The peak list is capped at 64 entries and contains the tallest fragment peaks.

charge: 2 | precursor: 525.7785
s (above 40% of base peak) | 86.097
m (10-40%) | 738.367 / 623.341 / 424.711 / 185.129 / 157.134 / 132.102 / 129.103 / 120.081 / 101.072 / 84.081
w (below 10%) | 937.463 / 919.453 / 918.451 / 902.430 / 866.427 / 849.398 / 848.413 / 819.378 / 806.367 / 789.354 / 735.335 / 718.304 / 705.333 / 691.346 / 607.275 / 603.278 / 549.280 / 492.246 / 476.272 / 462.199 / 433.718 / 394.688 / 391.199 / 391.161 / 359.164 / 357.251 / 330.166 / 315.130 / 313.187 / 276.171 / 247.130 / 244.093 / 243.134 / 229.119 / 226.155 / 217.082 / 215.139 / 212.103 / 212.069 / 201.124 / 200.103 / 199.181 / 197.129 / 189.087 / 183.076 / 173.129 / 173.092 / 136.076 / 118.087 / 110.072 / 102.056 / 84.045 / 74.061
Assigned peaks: 132.10 is y1 +L, 247.13 is y2 +D, 476.27 is y4 +KT, 623.34 is y5 +F, 738.37 is y6 +D, 866.43 is y7 +Q, 433.72 is y7 2+, 937.46 is y8 +A, 185.13 is b2 +IA, 313.19 is b3 +Q, 919.45 is b8, 229.12 is y2-H2O, 330.17 is y3-H2O, 848.41 is y7-H2O, 849.40 is y7-NH3, 424.71 is y7-H2O 2+, 902.43 is b8-NH3, 157.13 is a2, 189.09 is int TD-CO, 200.10 is int AQ, 217.08 is int TD, 244.09 is int QD, 276.17 is int FK, 315.13 is int AQD, 391.16 is int QDF, 391.20 is int DFK, 462.20 is int AQDF, 492.25 is int DFKT, 74.06 is immonium T, 84.05 is immonium Q-NH3, 84.08 is immonium K-NH3, 86.10 is immonium L/I, 101.07 is immonium Q, 120.08 is immonium F
Peptide: IAQDFKTDL (prob. 0.99)
Mods: none
Elemental formula: C47H75N11O16
Theoretical neutral mass: 1049.5393 Da
Measured neutral mass: 1049.542 Da
Order not fixed by the main ion series: K6-T7

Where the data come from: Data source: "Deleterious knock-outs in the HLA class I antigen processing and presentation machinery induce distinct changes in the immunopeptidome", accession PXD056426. Sample organism: Homo sapiens. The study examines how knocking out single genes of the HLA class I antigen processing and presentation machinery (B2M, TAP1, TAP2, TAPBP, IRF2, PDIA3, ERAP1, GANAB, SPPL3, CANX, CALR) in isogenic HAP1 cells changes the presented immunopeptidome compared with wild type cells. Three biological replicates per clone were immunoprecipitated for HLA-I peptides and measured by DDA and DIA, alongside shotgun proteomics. Recorded for this sample: strain: HAP1; material: cultured cells; extract: HLA class I immunopeptides (W6/32 immunoprecipitation). The peptides were analyzed without enzymatic digestion. Acquisition details: instrument Q Exactive HF, fragmentation HCD.